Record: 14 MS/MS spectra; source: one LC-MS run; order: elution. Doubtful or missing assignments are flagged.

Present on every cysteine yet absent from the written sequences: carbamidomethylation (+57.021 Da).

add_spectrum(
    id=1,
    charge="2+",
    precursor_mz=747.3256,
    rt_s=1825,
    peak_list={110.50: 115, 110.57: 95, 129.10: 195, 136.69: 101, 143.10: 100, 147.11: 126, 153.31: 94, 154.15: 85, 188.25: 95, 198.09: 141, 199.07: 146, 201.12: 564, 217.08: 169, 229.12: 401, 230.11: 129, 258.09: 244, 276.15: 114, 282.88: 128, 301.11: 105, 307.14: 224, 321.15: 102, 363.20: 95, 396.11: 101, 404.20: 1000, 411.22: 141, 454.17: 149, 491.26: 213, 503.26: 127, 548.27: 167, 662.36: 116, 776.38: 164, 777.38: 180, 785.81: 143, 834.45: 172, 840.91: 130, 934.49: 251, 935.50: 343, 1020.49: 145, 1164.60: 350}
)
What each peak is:
  147.11 y1
  307.14 y2
  404.20 y3
  503.26 y4
  217.08 b2
  129.10 y1-H2O
  199.07 b2-H2O
Peptide: DTSEDSEQVVPCK
Confidence in the match: 90%
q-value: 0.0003

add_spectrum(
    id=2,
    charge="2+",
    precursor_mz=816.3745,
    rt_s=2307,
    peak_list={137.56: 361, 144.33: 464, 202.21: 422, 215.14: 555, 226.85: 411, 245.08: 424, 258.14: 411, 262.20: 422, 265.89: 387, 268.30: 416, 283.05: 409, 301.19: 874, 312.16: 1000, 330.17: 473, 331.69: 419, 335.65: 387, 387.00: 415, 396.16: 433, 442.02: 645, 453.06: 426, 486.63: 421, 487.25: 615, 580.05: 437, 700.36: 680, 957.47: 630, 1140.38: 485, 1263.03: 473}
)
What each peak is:
  301.19 y3
  487.25 y5
  700.36 y8
  957.47 y10
  330.17 b3
  312.16 b3-H2O
Peptide: DTLTDEQEGGVGEGPK
Confidence in the match: 90%
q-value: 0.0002

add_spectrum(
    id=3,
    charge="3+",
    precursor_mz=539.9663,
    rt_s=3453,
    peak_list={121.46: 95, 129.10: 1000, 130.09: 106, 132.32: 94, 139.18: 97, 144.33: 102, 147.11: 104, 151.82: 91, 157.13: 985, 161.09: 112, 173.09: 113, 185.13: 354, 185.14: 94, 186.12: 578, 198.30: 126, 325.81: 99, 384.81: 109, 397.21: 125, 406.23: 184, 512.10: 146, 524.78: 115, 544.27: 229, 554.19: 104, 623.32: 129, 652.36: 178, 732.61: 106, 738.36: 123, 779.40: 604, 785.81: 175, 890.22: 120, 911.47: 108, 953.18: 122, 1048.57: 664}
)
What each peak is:
  147.11 y1
  406.23 y4
  652.36 y6
  1048.57 y10
  524.78 y10^2
  185.13 b2
  129.10 y1-H2O
  130.09 y1-NH3
  157.13 a2
  397.21 int. PGEL
  544.27 int. PGELF
Peptide: ALAEGKPGELFVGTTK
Confidence in the match: 90%
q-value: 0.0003

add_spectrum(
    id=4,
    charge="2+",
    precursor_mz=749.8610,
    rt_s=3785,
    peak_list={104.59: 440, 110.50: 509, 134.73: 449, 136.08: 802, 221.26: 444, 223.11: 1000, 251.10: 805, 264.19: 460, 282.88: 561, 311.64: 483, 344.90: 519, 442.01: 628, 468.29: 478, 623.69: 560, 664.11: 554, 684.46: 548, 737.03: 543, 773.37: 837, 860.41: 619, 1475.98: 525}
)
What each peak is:
  773.37 y7
  860.41 y8
  251.10 b2
  223.11 a2
  136.08 Y immonium
Peptide: SYLAGFSPSQADQK
Confidence in the match: 60%

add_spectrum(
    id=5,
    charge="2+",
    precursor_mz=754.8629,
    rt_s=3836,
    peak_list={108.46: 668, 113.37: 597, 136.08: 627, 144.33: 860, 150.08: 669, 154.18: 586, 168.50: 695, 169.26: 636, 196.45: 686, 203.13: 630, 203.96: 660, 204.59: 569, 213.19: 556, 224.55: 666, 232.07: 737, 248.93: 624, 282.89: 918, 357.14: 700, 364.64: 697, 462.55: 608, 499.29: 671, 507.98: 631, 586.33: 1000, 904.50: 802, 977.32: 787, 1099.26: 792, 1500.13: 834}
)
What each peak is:
  499.29 y4
  586.33 y5
  232.07 b2
Peptide: ACTGTDFAVSPNLR
Confidence in the match: 60%

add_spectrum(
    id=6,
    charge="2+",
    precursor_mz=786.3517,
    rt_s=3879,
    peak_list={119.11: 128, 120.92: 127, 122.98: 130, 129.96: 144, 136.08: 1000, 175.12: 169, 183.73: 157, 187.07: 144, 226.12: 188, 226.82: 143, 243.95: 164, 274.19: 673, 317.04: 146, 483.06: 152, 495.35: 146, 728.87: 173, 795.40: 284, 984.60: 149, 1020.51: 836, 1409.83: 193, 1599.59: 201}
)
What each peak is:
  175.12 y1
  274.19 y2
  795.40 y7
  1020.51 y9
  187.07 b2
  226.12 int. PQ
  136.08 Y immonium
Peptide: GEYSDPQSFATDVR
Confidence in the match: 90%
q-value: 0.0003

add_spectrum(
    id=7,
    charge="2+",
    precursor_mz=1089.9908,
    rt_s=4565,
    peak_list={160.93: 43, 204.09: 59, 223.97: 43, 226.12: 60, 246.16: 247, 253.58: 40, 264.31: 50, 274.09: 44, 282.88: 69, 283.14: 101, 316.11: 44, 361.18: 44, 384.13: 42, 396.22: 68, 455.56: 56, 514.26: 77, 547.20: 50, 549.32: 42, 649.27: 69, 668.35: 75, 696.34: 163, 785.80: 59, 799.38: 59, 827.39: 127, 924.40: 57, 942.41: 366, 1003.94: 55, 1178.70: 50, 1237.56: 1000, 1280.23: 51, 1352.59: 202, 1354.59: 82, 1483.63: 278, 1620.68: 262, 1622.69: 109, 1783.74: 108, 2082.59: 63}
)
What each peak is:
  246.16 y2
  361.18 y3
  649.27 y5
  1237.56 y11
  1352.59 y12
  1483.63 y13
  1620.68 y14
  1783.74 y15
  283.14 b3
  396.22 b4
  696.34 b6
  827.39 b7
  942.41 b8
  1003.94 y17-H2O^2
  924.40 b8-H2O
  668.35 a6
  226.12 int. PQ
  384.13 int. HMD
  547.20 int. YHMD
Peptide: GPQLYHMDPSGTFVQCDAR
Confidence in the match: 99%
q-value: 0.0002

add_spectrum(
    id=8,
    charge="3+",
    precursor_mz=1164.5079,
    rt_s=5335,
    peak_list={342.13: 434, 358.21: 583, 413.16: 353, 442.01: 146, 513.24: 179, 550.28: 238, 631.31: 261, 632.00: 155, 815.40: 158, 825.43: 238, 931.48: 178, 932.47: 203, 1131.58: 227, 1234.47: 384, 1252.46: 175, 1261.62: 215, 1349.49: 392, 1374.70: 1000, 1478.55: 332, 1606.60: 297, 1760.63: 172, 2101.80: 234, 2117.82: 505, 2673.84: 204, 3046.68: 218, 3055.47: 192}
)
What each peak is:
  358.21 y3
  1234.47 y11
  1349.49 y12
  1478.55 y13
  1606.60 y14
  2117.82 y19
  550.28 b5
  931.48 b9
  1261.62 b12
  631.31 b12^2
  1374.70 b13
  342.13 int. PED
  413.16 int. PEDA
  932.47 b9 isotope
Peptide: MLPHAPGVQMQAIPEDAVQEDSGDEEEDDPNK
Confidence in the match: 90%
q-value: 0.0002

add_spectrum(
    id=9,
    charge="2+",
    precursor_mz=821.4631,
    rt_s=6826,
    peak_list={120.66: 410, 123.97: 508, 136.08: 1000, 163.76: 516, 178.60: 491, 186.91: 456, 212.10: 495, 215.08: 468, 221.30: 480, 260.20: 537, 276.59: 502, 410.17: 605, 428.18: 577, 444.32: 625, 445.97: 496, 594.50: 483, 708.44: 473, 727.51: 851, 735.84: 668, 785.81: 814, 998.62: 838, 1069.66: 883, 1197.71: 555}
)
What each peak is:
  260.20 y2
  444.32 y4
  727.51 y7
  998.62 y10
  1069.66 y11
  1197.71 y12
  212.10 b2-H2O
  428.18 b4-NH3
Peptide: QTNTQADGVGIIALLK
Confidence in the match: 90%
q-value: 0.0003

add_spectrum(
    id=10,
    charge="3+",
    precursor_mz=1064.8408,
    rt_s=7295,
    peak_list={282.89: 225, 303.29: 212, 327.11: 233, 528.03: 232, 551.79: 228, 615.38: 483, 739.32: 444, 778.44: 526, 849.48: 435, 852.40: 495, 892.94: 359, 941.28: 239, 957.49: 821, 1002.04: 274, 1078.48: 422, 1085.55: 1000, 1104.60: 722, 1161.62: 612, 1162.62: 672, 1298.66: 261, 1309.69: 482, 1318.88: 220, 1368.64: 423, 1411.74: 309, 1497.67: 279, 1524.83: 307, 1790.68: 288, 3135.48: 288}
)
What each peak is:
  615.38 y6
  778.44 y7
  849.48 y8
  1104.60 y11
  1161.62 y12
  739.32 b6
  852.40 b7
  1368.64 b12
  1497.67 b13
  1162.62 y12 isotope
Peptide: MNNHELLGQSMIESGNEFGPGTAYGNALIK
Confidence in the match: 90%
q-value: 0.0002

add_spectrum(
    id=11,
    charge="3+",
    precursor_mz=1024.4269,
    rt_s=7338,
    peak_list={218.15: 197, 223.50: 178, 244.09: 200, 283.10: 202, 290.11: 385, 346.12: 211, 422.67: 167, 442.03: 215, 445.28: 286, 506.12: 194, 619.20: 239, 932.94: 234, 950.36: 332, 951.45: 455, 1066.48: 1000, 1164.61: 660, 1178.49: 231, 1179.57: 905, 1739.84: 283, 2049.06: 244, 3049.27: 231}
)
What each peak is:
  218.15 y2
  445.28 y4
  951.45 y8
  1066.48 y9
  1179.57 y10
  950.36 b8
Peptide: TLDCDDMVYCGVYDNALDNDNYNLAK
Confidence in the match: 60%

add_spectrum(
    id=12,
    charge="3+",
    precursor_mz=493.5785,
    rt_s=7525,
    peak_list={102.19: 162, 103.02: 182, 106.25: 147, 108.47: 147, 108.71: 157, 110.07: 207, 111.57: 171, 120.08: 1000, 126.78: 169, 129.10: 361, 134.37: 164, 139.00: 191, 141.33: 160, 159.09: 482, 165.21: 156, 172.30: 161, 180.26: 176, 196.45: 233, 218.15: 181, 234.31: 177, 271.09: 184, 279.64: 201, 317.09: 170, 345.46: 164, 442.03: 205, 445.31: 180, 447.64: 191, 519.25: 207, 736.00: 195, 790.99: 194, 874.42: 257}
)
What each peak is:
  218.15 y2
  519.25 y4
  874.42 y7
  129.10 y1-H2O
  110.07 H immonium
  120.08 F immonium
  159.09 W immonium
Peptide: IFTGWFHAWDAK
Confidence in the match: 90%
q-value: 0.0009

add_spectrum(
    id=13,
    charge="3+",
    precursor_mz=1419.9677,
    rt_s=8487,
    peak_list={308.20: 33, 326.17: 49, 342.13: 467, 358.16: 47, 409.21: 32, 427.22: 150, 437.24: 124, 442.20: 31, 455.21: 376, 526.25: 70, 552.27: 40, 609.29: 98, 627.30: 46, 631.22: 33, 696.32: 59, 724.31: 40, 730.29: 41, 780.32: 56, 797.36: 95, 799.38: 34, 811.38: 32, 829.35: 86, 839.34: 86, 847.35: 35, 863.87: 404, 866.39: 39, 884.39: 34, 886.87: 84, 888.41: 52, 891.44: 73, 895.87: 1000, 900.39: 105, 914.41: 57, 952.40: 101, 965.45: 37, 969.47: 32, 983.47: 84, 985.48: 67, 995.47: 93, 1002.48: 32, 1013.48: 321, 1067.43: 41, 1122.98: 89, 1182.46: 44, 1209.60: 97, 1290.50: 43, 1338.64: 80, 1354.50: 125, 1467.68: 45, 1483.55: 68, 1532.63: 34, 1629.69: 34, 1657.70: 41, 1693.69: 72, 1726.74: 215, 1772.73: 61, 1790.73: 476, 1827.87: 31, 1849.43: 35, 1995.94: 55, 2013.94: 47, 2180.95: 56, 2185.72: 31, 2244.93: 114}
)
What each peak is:
  952.40 y8
  1067.43 y9
  1182.46 y10
  1354.50 y12
  1483.55 y13
  1693.69 y15
  847.35 y15^2
  1790.73 y16
  895.87 y16^2
  2244.93 y20
  1122.98 y20^2
  799.38 b8
  914.41 b9
  1013.48 b10
  1209.60 b12
  1338.64 b13
  1467.68 b14
  2013.94 b20
  888.41 y8-CH4SO
  1290.50 y12-CH4SO
  1532.63 y14-CH4SO
  1629.69 y15-CH4SO
  1726.74 y16-CH4SO
  1772.73 y16-H2O
  863.87 y16-CH4SO^2
  886.87 y16-H2O^2
  2180.95 y20-CH4SO
  995.47 b10-H2O
  1995.94 b20-H2O
  985.48 a10
  308.20 int. IPP
  326.17 int. PVE
  342.13 int. PDE
  358.16 int. VEE
  437.24 int. EIPP
  455.21 int. PVEE
  526.25 int. PVEEA
  552.27 int. PDEIP
  609.29 int. PPLEGD
  627.30 int. PVEEAT
Peptide: LGLGIDDDDVPVEEATSTSVPDEIPPLEGDDDASRM[Oxidation]EEVD
Confidence in the match: 90%
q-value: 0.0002

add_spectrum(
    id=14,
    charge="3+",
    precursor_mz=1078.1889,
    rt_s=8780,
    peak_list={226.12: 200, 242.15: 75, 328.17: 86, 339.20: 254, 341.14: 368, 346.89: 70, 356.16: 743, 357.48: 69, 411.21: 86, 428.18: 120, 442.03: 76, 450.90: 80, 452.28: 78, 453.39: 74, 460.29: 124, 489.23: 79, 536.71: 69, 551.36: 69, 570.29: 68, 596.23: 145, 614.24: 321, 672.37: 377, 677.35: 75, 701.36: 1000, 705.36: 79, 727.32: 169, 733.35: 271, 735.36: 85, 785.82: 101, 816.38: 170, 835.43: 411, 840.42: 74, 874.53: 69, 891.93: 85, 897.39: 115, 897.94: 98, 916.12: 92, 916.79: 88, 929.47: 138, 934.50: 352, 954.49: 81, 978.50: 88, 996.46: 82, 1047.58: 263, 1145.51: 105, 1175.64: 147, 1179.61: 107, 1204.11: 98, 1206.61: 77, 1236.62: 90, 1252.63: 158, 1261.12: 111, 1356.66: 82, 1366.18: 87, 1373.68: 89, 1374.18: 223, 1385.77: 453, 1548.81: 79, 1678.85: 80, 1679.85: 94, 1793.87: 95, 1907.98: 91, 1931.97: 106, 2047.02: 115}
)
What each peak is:
  701.36 y6
  816.38 y7
  929.47 y8
  1179.61 y10
  1236.62 y11
  1678.85 y16
  1793.87 y17
  1261.12 y24^2
  1373.68 y26^2
  356.16 b3
  1252.63 y24-NH3^2
  1356.66 b26-H2O^2
  328.17 a3
  341.14 int. PQD
  428.18 int. PQDS
  614.24 int. PQDSAD
  1374.18 y26^2 isotope
  1679.85 y16 isotope
Peptide: [Gln->pyro-Glu]-QMLMPQDSADLLLDAQAATGHIIDPTNNQK
Confidence in the match: 90%
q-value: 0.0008

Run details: Sample source (organism): Sparus aurata. Digestion: trypsin. Mass spectrometer used: Q Exactive.